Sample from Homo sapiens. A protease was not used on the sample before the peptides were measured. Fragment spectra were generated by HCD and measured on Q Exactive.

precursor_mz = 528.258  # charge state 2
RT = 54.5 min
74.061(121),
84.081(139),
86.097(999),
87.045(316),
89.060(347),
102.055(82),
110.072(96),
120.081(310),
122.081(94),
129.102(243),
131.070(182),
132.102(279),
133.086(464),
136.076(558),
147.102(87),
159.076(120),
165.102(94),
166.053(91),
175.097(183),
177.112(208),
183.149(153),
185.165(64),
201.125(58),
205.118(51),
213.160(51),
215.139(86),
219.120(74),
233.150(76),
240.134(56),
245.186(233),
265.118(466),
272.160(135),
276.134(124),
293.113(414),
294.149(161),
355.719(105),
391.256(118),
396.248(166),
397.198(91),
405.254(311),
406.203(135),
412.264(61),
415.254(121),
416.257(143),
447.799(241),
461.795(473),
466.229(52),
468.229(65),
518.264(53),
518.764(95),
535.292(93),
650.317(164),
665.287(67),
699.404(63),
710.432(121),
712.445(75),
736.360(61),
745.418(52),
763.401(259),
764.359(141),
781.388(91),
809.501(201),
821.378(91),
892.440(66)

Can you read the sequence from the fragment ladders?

With a charge of 2+, the precursor at m/z 528.258 amounts to 1054.501 Da as a neutral molecule.

y series | from C-terminus | start H2O + H+ (19.018):
y1 166.053: +147.035 = M(+15.99)
y2 294.149: +128.096 = K
y4 535.292: +241.143 = a gap that may be L/I + Q (this step gives no order)
y5 650.317: +115.025 = D
y6 763.401: +113.084 = L/I
y7 892.440: +129.039 = E
Taking the last y ion from MH+ leaves 163.07 = Y

These steps get as far as YELD[gap 241.143]KM[Oxidation], leaving the gaps open. Any L could be I.

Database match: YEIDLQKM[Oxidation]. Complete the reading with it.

LQ accounts for the 241.143 gap (calc. 241.143).
Total: 1054.500 Da calculated, 1054.501 Da from the precursor.

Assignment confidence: confident
Fragment matches: 84.081 -> imm K-NH3, 86.097 -> imm L/I, 102.055 -> imm E, 136.076 -> imm Y, 166.053 -> y1, 265.118 -> a2, 293.113 -> b2, 294.149 -> y2, 518.264 -> y4-NH3, 535.292 -> y4, 650.317 -> y5, 699.404 -> y6-CH4SO, 763.401 -> y6, 892.440 -> y7